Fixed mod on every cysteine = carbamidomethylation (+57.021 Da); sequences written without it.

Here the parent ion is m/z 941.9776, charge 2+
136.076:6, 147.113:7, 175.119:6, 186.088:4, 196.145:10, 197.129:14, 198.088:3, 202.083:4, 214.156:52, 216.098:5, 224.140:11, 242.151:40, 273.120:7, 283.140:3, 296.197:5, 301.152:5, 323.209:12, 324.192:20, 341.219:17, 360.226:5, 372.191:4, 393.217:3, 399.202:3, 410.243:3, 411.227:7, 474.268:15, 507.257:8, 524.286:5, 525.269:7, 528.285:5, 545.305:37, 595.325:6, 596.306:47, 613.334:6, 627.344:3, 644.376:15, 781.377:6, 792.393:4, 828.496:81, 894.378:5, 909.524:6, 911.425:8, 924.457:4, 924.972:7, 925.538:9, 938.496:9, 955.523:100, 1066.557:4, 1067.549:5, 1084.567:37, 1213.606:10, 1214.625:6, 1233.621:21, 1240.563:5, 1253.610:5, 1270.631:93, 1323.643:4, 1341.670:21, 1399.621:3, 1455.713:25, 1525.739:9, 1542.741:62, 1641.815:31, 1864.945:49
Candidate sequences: {"QIVSNAGEEPS[Formyl]VVANNVK": "high"}
Theoretical neutral mass: 1881.9432 Da
Precursor mass error: -1.4 ppm
Share of listed intensity explained: 72%
Bond coverage: 13 of 17
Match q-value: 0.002
Measured neutral mass: 1881.941 Da
Order not shown by the fragments: Q1-I2, P10-V12, N16-V17
Peak assignments: {"147.113": "y1", "186.088": "int(NA)", "202.083": "int(SN)", "214.156": "a2", "224.140": "b2-H2O", "242.151": "b2", "273.120": "int(SNA)", "283.140": "int(VSN-H2O)", "301.152": "int(VSN)", "323.209": "b3-H2O", "324.192": "b3-NH3", "341.219": "b3", "360.226": "y3", "372.191": "int(VSNA)", "399.202": "int(VANN)", "410.243": "b4-H2O", "411.227": "b4-NH3", "474.268": "y4", "524.286": "b5-H2O", "525.269": "b5-NH3", "545.305": "y5", "595.325": "b6-H2O", "596.306": "b6-NH3", "613.334": "b6", "627.344": "y6-NH3", "644.376": "y6", "938.496": "y9-NH3", "955.523": "y9", "1066.557": "y10-H2O", "1067.549": "y10-NH3", "1084.567": "y10", "1213.606": "y11", "1214.625": "y11 iso1", "1253.610": "y12-NH3", "1270.631": "y12", "1341.670": "y13", "1455.713": "y14", "1542.741": "y15", "1641.815": "y16"}

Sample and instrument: Taxonomy: Enterobacter cloacae. Sample conditions: strain: ATCC 23355; material: cell lysate; extract: streptavidin enrichment of click-labelled proteins. Digestion: trypsin. Measurements were performed with Q Exactive Plus as the instrument. Note that fragments of known charge are reported as if singly charged.